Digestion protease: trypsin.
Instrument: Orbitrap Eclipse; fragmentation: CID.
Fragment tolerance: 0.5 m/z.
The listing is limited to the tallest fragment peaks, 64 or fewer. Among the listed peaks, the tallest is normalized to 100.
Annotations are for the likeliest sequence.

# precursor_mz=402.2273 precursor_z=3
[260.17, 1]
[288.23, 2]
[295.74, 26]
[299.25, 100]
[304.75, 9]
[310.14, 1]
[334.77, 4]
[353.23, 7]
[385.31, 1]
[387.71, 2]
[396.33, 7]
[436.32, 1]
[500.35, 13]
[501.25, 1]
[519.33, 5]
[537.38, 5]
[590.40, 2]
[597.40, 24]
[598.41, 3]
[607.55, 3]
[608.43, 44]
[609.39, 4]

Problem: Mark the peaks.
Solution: {"y2 +LR": 288.23, "y4 +PD": 500.35, "y5 +P": 597.40, "y5++": 299.25, "y6++ +A": 334.77, "b1 +(tmtpro)-M": 436.32, "b2 +T": 537.38, "b3 +A": 608.43, "b3++": 304.75, "b4++ +P": 353.23, "b2-H2O": 519.33, "b3-H2O": 590.40, "parent-H2O+++": 396.33, "y4 isotope": 501.25, "y5 isotope": 598.41, "b3 isotope": 609.39}

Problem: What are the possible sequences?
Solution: (tmtpro)-MTAPPDLR
Assignment confidence: confident, 99%
Also possible: nothing close

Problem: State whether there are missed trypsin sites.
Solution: No.

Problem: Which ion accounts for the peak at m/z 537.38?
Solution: The annotation at m/z 537.38 is b2, which stands for the first 2 residues (MT), charge 1+.

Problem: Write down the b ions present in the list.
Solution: b1, b2, b3 and b4.